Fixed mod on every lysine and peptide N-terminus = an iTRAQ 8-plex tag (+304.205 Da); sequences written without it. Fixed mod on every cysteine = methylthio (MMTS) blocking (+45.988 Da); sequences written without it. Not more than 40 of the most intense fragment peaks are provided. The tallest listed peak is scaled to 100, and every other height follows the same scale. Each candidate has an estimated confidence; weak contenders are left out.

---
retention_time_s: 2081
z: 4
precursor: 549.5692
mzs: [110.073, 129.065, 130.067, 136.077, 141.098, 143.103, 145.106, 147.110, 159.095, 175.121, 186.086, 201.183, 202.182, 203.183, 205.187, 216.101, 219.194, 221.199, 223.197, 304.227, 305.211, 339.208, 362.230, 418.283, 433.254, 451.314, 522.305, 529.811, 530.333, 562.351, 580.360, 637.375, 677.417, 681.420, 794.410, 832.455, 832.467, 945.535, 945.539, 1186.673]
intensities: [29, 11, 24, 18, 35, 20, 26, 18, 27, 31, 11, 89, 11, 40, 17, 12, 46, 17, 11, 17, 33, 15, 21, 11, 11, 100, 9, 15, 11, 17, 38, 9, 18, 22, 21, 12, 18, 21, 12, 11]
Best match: RNQELLQSQLTEK
Confidence: 0.99
Precursor error: -2.5 ppm
Explained intensity: 28%
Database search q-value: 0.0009
Species: Homo sapiens
Precursor neutral mass: 2194.248 Da
Ion assignments: 305.21 is intact tag, 451.31 is y1, 529.81 is b6++, 562.35 is y2-H2O, 580.36 is y2, 681.42 is y3, 832.46 is b4, 945.54 is b5, 1186.67 is b7

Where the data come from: Sample source (organism): Homo sapiens. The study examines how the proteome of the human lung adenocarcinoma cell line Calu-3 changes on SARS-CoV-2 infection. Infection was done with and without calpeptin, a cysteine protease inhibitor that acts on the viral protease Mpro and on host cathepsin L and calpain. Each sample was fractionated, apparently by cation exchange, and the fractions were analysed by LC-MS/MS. Conditions of this sample: strain: Calu-3; material: cells. Protein cleavage by trypsin. The instrument in this experiment was TripleTOF 5600.